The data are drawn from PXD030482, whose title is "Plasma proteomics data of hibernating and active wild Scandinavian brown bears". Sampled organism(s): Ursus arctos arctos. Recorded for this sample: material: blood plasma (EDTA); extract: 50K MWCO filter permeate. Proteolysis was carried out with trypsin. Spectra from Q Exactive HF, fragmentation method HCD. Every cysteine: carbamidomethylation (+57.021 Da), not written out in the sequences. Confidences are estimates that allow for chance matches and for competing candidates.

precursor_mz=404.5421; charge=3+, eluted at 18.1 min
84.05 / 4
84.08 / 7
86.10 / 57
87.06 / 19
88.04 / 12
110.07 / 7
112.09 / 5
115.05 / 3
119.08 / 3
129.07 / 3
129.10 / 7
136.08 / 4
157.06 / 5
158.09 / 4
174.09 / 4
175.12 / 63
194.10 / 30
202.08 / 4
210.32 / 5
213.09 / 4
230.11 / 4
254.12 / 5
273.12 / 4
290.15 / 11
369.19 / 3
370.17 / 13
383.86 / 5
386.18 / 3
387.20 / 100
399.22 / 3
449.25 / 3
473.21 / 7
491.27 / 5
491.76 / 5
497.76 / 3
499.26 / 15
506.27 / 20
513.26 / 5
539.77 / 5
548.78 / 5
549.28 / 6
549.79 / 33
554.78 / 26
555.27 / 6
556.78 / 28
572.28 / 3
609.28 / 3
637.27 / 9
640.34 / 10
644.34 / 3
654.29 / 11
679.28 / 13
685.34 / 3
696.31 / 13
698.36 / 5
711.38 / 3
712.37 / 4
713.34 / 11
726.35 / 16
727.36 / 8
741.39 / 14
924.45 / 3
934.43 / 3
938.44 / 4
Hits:
  VSNRDPGVPDR: 99%
PTMs: none; Molecular formula: C49H82N18O18; Calculated monoisotopic mass: 1210.6054 Da; Mass error: -0.8 ppm; Cleavages seen: 7 of 10; Precursor neutral mass: 1210.604 Da; Residues the ladder does not order: N3-D5, P6-G7
Fragment assignments: y1 (175.12) | y2 (290.15) | y3 (387.20) | y3(2+) (194.10) | y6 (640.34) | y9(2+) (513.26) | y10(2+) (556.78) | b5 (572.28) | b7 (726.35) | y1-NH3 (158.09) | y2-NH3 (273.12) | y3-H2O (369.19) | y3-NH3 (370.17) | a7 (698.36) | int(SN-CO) (174.09) | int(SN) (202.08) | int(DP) (213.09) | int(NRD) (386.18) | int(SNRD) (473.21) | immonium N (87.06) | immonium D (88.04) | immonium R-NH3 (112.09)